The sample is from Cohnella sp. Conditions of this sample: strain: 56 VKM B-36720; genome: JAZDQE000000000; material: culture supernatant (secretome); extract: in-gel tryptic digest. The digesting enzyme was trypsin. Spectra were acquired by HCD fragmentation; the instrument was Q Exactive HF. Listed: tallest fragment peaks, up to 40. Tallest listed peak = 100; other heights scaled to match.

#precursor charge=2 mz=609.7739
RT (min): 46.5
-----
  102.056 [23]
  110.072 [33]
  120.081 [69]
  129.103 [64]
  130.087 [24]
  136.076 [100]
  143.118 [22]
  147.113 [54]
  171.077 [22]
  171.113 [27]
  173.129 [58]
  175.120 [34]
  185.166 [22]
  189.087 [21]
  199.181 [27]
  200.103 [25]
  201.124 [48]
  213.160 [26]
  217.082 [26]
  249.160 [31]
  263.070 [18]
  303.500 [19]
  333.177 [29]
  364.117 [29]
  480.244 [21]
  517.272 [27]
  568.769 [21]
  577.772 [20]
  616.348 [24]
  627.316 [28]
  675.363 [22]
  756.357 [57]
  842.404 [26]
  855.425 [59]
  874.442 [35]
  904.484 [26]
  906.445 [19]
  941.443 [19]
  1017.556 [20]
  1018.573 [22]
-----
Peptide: TDM[Oxidation]VEFFGEK, probability 0.99
Modifications: oxidation on M3; Elemental formula: C54H79N11O19S; Calculated mass: 1217.5274 Da; Backbone bonds with an ion: 7 of 9
Identified fragments: [(120.08, "imm F"), (129.10, "y1-H2O"), (855.43, "y7"), (756.36, "y6"), (147.11, "y1"), (333.18, "y3"), (364.12, "b3"), (627.32, "y5"), (217.08, "b2"), (130.09, "y1-NH3"), (102.06, "imm E"), (189.09, "a2"), (480.24, "y4"), (577.77, "p-CH4SO(2+)")]